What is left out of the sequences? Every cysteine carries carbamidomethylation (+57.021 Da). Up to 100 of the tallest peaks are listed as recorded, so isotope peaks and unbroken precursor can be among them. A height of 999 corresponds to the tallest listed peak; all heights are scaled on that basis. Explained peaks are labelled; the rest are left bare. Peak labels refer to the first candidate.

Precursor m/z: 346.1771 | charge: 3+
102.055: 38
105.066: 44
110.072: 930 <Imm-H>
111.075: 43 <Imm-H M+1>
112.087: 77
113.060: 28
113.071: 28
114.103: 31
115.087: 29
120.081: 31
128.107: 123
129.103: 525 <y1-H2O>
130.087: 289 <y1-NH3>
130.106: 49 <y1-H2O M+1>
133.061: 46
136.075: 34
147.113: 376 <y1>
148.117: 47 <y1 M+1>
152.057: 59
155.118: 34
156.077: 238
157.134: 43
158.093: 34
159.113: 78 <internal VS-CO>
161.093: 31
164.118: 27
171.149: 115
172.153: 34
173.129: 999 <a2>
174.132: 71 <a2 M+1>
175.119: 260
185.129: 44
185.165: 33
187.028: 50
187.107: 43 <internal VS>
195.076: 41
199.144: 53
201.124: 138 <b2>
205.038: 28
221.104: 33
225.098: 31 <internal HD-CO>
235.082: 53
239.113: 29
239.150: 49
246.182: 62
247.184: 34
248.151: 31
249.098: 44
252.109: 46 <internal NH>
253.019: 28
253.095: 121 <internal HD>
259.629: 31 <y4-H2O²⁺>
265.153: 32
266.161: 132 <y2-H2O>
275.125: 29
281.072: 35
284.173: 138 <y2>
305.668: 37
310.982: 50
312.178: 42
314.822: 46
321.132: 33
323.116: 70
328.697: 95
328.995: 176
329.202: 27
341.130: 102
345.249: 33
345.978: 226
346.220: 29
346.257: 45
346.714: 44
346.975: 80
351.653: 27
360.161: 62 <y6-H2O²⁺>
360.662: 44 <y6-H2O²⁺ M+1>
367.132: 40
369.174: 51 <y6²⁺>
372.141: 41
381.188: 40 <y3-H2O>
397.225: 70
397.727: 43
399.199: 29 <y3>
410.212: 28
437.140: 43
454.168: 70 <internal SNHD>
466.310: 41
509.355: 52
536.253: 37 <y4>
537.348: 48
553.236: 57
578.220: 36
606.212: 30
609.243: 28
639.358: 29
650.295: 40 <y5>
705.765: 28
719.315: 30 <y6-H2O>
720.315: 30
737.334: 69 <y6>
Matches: {"SIVSNHDHK": 0.99}
Mods: none
Calculated monoisotopic mass: 1035.5098 Da
Bond coverage: 7 of 8
Observed mass: 1035.509 Da

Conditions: The material is from Arabidopsis thaliana. Sample details: genotype: FER-GFP transgenic; treatment: FER-GFP pull-down. Proteins were proteolysed with trypsin. The fragmentation method was HCD, and the measurements were made on Q Exactive Plus.